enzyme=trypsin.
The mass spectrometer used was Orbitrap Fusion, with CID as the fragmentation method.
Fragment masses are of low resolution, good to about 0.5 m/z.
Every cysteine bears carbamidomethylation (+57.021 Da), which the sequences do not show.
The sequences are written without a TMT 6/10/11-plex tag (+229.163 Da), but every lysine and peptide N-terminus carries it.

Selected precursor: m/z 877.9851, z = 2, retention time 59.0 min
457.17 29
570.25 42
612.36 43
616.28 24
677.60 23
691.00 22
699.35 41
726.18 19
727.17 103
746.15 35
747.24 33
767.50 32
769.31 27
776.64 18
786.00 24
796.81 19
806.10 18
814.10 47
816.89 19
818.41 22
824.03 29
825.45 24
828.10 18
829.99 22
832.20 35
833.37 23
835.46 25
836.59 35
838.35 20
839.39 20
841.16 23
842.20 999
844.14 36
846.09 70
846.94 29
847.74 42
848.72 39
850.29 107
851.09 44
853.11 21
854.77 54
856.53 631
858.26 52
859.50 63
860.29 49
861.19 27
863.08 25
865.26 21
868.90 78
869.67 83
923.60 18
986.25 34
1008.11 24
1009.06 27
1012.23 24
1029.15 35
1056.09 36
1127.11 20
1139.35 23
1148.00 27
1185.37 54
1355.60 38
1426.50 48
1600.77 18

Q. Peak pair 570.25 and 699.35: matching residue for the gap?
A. A difference of 129.10 is observed; it matches glutamate (E), residue mass 129.04.

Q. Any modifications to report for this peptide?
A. No, none.

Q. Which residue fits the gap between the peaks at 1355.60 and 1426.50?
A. Peak-to-peak difference 70.90; matches alanine (A), residue mass 71.04.

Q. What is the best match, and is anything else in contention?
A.
1. VAGIESHSELQISR	confident

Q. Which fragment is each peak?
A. 616.28 [y5] | 832.20 [y7] | 1185.37 [y10] | 1355.60 [y12] | 1426.50 [y13] | 457.17 [b3] | 570.25 [b4] | 699.35 [b5] | 1139.35 [b9] | 727.17 [y6-18] | 868.90 [precursor-18^2+] | 869.67 [precursor-17^2+] | 833.37 [y7 isotope]

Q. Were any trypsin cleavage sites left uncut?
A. Zero.

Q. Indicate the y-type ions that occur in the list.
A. y5, y7, y10, y12 and y13.